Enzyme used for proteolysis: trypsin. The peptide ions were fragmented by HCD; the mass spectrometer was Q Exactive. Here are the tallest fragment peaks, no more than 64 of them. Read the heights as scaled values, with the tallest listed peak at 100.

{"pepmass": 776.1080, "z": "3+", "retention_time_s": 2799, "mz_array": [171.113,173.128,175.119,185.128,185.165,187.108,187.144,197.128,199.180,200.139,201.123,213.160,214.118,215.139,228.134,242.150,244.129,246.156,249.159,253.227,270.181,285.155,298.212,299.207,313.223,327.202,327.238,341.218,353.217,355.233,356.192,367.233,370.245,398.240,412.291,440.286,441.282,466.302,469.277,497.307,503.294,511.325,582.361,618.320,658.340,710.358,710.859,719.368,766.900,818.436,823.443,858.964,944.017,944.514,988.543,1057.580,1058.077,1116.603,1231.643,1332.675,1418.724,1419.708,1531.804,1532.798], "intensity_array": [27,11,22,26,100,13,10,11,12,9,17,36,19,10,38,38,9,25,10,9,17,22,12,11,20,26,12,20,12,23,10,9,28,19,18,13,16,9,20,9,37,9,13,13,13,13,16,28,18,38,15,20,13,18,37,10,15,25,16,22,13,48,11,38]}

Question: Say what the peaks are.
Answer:
y1 +R: 175.119
y2 +A: 246.156
y4 +KE: 503.294
y5 +D: 618.320
y6 +T: 719.368
y7 +V: 818.436
y9 +GI: 988.543
y10 +Q: 1116.603
y12 +TN(deam): 1332.675
y13 +S: 1419.708
y13^2: 710.358
y14 +L: 1532.798
y14^2: 766.900
y15^2 +I: 823.443
y16^2 +A: 858.964
y18^2 +GI: 944.017
y21^2 +GGL: 1057.580
b2 +VL: 213.160
b3 +G: 270.181
b4 +G: 327.202
b5 +L: 440.286
b6 +G: 497.307
a2: 185.165
a4: 299.207
a5: 412.291
int(LG): 171.113
int(LS-28): 173.128
int(IA): 185.128
int(LS): 201.123
int(LGG): 228.134
int(GIA): 242.150
int(DK): 244.129
int(GGLG): 285.155
int(IAI): 298.212
int(LGGL): 341.218
int(LGIA): 355.233
int(QGIV): 398.240
y13^2 M+1: 710.859
y18^2 M+1: 944.514
y21^2 M+1: 1058.077

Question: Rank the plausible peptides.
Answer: VLGGLGIAILSTN(deam)QGIVTDKEAR - 95%

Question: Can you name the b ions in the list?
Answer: b2, b3, b4, b5 and b6.

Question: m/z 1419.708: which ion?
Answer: The ion y13 gives the peak at m/z 1419.708; it corresponds to the last 13 residues (STNQGIVTDKEAR), charge 1+.

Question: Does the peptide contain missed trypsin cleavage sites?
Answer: 1: after K20.

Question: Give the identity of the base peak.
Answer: The identity of the m/z 185.165 peak is a2: the first 2 residues (VL), charge 1+, minus CO.